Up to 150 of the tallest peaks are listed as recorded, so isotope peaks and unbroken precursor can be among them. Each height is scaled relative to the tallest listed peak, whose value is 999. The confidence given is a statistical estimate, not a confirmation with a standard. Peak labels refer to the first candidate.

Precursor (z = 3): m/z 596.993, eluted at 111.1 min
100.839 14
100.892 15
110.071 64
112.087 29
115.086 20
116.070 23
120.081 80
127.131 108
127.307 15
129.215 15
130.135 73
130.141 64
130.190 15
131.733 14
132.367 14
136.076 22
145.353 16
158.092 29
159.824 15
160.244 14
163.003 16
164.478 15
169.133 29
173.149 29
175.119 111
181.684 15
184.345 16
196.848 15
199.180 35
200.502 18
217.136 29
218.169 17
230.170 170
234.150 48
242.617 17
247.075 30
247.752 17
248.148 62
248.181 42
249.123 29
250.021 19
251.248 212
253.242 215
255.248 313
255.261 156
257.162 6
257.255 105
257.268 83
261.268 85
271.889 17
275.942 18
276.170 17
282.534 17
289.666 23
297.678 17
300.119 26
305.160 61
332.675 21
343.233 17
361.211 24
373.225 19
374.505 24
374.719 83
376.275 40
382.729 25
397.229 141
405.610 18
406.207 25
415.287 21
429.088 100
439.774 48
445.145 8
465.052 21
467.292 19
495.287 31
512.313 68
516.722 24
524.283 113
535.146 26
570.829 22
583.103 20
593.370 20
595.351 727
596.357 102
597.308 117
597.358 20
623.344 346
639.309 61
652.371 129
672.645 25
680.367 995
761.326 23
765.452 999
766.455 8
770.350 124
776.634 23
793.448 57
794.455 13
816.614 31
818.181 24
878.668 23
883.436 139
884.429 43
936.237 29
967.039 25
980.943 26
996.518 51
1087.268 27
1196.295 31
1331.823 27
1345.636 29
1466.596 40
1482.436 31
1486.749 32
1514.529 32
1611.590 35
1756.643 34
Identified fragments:
y(1)	175.119
y(4)	524.283
y(5)	639.309
y(6)	770.350
y(7)	883.436
y(8)	996.518
b(2)	495.287
b(2)^2+	248.148
b(3)	623.344
b(4)	680.367
b(5)	793.448
b(5)^2+	397.229
y(1)-NH3	158.092
y(2)-NH3	305.160
y(3)-NH3	406.207
a(2)	467.292
a(3)	595.351
a(4)	652.371
a(5)	765.452
internal-MD	247.075
internal-TF	249.123
imm H	110.071
imm R-NH3	112.087
imm F	120.081
cleaved tag	230.170
tag reporter	127.131
tag reporter	130.135
tag reporter	130.141
a(3) isotope	596.357
a(3) 2nd isotope	597.358
a(5) isotope	766.455
b(5) isotope	794.455
Match: [+229.1629]-AH[+57.0215]QGLLLMDTTFR
Confidence: fair
Other possibilities: none in contention
Precursor neutral mass: 1787.957 Da

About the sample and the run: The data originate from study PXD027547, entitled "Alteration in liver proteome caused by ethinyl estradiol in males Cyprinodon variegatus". Taxon: Cyprinodon variegatus. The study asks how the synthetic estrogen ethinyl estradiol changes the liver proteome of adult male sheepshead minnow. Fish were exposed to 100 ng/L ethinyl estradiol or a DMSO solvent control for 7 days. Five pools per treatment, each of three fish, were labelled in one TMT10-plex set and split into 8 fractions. The sample: run type: fraction series; material: liver; sex: male; TMT mix: 5 ethinyl estradiol 100 ng/L pools and 5 solvent control (DMSO) pools; time: 7 days exposure. Protein cleavage by trypsin. Data acquired on LTQ Orbitrap Elite.